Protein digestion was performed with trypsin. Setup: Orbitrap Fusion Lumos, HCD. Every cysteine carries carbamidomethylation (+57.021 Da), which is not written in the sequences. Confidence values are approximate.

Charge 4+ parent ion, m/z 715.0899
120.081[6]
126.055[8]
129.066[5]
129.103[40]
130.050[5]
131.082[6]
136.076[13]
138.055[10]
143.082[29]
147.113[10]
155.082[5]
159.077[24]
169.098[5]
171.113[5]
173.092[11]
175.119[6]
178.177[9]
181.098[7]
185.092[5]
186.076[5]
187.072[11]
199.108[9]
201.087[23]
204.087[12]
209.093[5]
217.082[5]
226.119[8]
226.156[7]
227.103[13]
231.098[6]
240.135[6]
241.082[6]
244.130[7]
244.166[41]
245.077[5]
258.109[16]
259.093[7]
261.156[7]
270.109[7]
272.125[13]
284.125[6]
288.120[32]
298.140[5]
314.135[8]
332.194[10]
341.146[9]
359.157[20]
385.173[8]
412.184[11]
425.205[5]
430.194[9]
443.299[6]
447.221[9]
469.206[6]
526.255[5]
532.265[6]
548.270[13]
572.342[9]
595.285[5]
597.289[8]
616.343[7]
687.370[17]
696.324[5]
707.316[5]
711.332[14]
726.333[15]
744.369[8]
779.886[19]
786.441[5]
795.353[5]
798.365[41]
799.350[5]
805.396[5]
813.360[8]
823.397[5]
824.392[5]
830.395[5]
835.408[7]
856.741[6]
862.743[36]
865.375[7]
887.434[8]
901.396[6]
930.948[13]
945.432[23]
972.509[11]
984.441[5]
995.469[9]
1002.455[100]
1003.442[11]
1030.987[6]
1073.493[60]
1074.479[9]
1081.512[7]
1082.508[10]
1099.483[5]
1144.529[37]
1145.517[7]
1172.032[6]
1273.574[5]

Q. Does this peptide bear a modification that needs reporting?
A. Yes, the following: deamidation on Q3.

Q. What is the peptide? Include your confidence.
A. AAQ(+0.98)PPTETAESSQAEEEKDAVDEAKPK, probability 98%

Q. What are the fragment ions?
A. y1 = 147.113, y2 = 244.166, y4 = 443.299, y5 = 572.342, y6 = 687.370, y7 = 786.441, y9 = 972.509, y13 2+ = 744.369, y14 2+ = 779.886, y16 2+ = 887.434, y17 2+ = 930.948, y18 2+ = 995.469, y19 2+ = 1030.987, y20 2+ = 1081.512, y23 3+ = 830.395, y24 3+ = 862.743, b2 = 143.082, b3 = 272.125, b7 = 696.324, y1-H2O = 129.103, y2-H2O = 226.156, y15-NH3 2+ = 835.408, a3 = 244.130, internal AES-H2O = 270.109, internal AES = 288.120, internal AQ(+0.98)P = 298.140, internal Q(+0.98)PPT = 425.205, internal PPTET = 526.255, internal PPTETA = 597.289

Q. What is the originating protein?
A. Neuromodulin (Gap43, P06837, Mus musculus), residues 182 to 208.

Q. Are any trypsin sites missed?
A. Total missed: 1 (after K18).

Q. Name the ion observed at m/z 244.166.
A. m/z 244.166 represents y2, namely the last 2 residues (PK), charge 1+.